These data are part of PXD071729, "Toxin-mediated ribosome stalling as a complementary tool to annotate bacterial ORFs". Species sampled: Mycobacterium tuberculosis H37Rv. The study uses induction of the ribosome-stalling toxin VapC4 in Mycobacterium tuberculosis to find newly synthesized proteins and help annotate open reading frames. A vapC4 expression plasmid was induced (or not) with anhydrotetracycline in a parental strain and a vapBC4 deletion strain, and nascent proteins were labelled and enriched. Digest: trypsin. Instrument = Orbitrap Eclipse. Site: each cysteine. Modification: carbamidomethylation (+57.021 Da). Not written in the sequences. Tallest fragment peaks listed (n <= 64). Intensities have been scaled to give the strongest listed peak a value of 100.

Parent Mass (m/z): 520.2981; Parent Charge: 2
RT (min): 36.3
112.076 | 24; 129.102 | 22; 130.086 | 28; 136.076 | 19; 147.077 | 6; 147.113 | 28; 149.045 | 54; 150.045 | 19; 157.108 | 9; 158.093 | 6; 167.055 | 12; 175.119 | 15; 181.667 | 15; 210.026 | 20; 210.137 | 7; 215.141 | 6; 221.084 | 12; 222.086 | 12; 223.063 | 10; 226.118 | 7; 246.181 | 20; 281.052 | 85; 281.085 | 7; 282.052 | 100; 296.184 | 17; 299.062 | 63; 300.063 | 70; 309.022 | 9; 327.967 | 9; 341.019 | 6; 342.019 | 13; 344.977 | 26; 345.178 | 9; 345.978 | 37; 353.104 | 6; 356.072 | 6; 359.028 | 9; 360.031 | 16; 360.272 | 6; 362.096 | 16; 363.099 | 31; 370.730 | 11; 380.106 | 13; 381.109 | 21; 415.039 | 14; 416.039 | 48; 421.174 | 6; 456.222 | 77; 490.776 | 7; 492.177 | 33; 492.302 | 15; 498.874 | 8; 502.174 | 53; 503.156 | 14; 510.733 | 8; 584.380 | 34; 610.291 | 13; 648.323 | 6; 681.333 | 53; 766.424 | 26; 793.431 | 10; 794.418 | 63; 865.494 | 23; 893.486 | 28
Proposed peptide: RPSDPGALVK [99%]
Elemental formula: C45H78N14O14
Theoretical neutral mass: 1038.5822 Da
Precursor error: -0.5 ppm
Explained intensity: 29%
Bond coverage: 5 of 9
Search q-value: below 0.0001
Protein match: Probable monoacyl phosphatidylinositol tetramannoside-binding protein LpqW (lpqW, P9WGU7)
Taxon: Mycobacterium tuberculosis
Residues the ladder does not order: R1-D4, P5-G6
Matched peaks: 129.102 -> y1-H2O, 130.086 -> y1-NH3, 147.113 -> y1, 226.118 -> int PGA, 246.181 -> y2, 456.222 -> b4, 584.380 -> y6, 610.291 -> b6, 681.333 -> b7, 766.424 -> a8, 794.418 -> b8, 865.494 -> a9, 893.486 -> b9